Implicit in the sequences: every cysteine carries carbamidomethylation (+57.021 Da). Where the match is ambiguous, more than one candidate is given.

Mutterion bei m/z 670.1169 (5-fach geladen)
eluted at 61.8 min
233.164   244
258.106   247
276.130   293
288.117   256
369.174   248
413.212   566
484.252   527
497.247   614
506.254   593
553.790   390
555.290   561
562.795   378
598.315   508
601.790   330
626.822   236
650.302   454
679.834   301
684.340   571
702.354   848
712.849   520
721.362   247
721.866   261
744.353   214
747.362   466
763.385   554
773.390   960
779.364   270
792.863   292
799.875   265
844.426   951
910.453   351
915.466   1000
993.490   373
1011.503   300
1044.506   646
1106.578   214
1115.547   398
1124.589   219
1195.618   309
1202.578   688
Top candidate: IFDHHIFTLAGDGCFQEGVSAEAAAFAAHEK, secure
Modified residues: only the fixed ones | Formula: C150H216N40O46S | Calculated monoisotopic mass: 3345.5513 Da | Precursor mass error: -1.0 ppm | Matched intensity: 93% | Protein match: Transketolase (PTTT1_LOCUS46362, A0A8J9SVE5) | Taxon: Phaeodactylum tricornutum | Precursor neutral mass: 3345.548 Da | Order not shown by the fragments: I1-H5, F15-Q16, G18-V19, H29-K31
Labelled peaks: 233.164: a2; 258.106: int QE; 276.130: int FQ; 288.117: int SAE; 413.212: y3; 484.252: y4; 497.247: b8-H2O²⁺; 506.254: b8²⁺; 553.790: b9-H2O²⁺; 555.290: y5; 562.795: b9²⁺; 598.315: b10²⁺; 601.790: y12²⁺; 626.822: b11²⁺; 650.302: b5; 679.834: y14²⁺; 684.340: b12²⁺; 702.354: y6; 712.849: b13²⁺; 744.353: y15²⁺; 763.385: b6; 773.390: y7; 779.364: y23³⁺; 792.863: b14²⁺; 799.875: y16-NH3²⁺; 844.426: y8; 910.453: b7; 915.466: y9; 993.490: b8-H2O; 1011.503: b8; 1044.506: y10; 1106.578: b9-H2O; 1115.547: y11; 1124.589: b9; 1195.618: b10; 1202.578: y12

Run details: The biological material was derived from Phaeodactylum tricornutum. The proteins had been digested by trypsin. Instrument used: Q Exactive Plus.